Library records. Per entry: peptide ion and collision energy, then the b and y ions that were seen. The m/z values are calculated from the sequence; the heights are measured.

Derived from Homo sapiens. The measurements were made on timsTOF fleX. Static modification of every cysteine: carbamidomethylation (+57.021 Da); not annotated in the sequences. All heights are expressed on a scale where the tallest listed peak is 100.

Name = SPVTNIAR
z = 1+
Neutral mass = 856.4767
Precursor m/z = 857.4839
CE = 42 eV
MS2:
(359.240, 73) "y3"
(574.331, 10) "y5"
(612.335, 100) "b6"
(673.399, 62) "y6"
(683.372, 11) "b7"
(770.452, 37) "y7"
END

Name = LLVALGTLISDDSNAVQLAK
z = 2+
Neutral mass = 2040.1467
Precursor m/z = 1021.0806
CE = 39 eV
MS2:
(326.244, 73) "b3"
(331.234, 71) "y3"
(397.281, 69) "b4"
(459.293, 62) "y4"
(567.386, 22) "b6"
(668.434, 11) "b7"
(781.518, 33) "b8"
(894.602, 47) "b9"
(945.500, 45) "y9"
(981.634, 90) "b10"
(1060.527, 46) "y10"
(1147.559, 100) "y11"
(1260.643, 50) "y12"
(1373.727, 86) "y13"
(1474.775, 43) "y14"
(1531.796, 83) "y15"
END

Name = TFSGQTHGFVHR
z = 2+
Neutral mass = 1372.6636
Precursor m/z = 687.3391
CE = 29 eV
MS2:
(411.246, 61) "y3"
(615.336, 28) "y5"
(752.395, 56) "y6"
(759.342, 100) "b7"
(853.443, 99) "y7"
(1038.523, 54) "y9"
(1125.555, 51) "y10"
END